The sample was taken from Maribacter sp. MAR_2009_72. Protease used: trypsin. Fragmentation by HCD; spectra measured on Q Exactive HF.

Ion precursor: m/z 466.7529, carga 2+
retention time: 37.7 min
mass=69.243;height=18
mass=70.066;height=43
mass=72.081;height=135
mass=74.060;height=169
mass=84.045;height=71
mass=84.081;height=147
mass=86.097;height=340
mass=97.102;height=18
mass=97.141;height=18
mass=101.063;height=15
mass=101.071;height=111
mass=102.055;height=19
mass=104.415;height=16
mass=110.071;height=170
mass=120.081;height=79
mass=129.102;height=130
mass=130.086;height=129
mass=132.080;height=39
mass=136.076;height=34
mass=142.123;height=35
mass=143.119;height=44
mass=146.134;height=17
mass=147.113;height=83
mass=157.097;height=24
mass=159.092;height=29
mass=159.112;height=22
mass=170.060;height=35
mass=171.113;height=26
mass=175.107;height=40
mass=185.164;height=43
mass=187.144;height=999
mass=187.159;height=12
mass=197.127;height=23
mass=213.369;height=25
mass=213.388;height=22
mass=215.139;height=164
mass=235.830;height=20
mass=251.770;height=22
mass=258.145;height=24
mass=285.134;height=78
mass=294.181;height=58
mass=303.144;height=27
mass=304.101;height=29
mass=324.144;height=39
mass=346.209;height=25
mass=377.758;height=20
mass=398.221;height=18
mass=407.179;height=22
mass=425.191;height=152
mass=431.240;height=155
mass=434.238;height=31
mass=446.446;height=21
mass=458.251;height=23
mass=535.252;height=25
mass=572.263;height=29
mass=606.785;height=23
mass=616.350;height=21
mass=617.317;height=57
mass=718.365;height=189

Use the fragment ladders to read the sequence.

The precursor has m/z 466.7529 and charge 2+, which gives a neutral mass of 931.491 Da.

From a start of water plus a proton (19.018), the y ions read from the C-terminal end:
y1 147.113: +128.095 = K
y2 294.181: +147.068 = F
y3 431.240: +137.059 = H
y4 617.317: +186.077 = W
y5 718.365: +101.048 = T
End of the y ladder to MH+: 214.13 = possibly L/I + T

Sequence with mass gaps: [214.13]TWHFK.

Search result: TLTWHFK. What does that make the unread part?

Gap 214.13 -> TL (214.132)
Whole peptide: calculated 931.492 Da, measured 931.491.

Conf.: 0.99
Fragment ions: 187.144 is a2, 86.097 is imm(L/I), 718.365 is y5, 110.071 is imm(H), 74.060 is a1, 215.139 is b2, 431.240 is y3, 425.191 is internal TWH, 84.081 is imm(K-NH3), 129.102 is y1-H2O, 130.086 is y1-NH3, 147.113 is y1, 120.081 is imm(F), 285.134 is internal HF, 294.181 is y2, 617.317 is y4, 324.144 is internal WH, 572.263 is internal TWHF, 159.092 is imm(W), 197.127 is b2-H2O, 407.179 is internal TWH-H2O